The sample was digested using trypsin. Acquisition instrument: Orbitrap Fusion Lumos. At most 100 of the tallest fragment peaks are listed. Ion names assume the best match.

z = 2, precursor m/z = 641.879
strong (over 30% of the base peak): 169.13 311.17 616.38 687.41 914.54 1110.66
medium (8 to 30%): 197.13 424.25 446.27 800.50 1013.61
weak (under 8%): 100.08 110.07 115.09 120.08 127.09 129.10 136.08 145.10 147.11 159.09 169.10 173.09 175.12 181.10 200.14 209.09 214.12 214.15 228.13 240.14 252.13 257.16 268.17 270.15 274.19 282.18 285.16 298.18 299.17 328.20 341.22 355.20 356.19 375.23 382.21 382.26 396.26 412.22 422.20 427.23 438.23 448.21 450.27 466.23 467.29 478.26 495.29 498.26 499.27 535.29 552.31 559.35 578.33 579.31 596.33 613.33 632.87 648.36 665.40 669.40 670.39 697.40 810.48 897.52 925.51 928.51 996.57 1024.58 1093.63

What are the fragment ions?
175.12 -> y1 | 274.19 -> y2 | 375.23 -> y3 | 446.27 -> y4 | 559.35 -> y5 | 616.38 -> y6 | 687.41 -> y7 | 800.50 -> y8 | 914.54 -> y9 | 1013.61 -> y10 | 1110.66 -> y11 | 173.09 -> b2 | 270.15 -> b3 | 596.33 -> b6 | 257.16 -> y2-NH3 | 669.40 -> y7-H2O | 670.39 -> y7-NH3 | 897.52 -> y9-NH3 | 1093.63 -> y11-NH3 | 252.13 -> b3-H2O | 466.23 -> b5-NH3 | 578.33 -> b6-H2O | 579.31 -> b6-NH3 | 145.10 -> a2 | 632.87 -> p-H2O^2+ | 169.13 -> int. PV-CO | 197.13 -> int. PV | 200.14 -> int. NL-CO | 214.12 -> int. VN | 228.13 -> int. NL | 298.18 -> int. TPV | 299.17 -> int. NLA | 311.17 -> int. PVN | 356.19 -> int. NLAG | 412.22 -> int. TPVN | 424.25 -> int. PVNL | 552.31 -> int. PVNLAG

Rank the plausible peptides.
ATPVNLAGLATVR
Chance of being right: 0.99
Other possibilities: -

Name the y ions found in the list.
y1, y2, y3, y4, y5, y6, y7, y8, y9, y10 and y11.

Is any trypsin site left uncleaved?
No missed sites.

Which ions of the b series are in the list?
b2, b3 and b6.

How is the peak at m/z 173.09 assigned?
Ion: b2. m/z: 173.09. Corresponds to the first 2 residues (AT), charge 1+.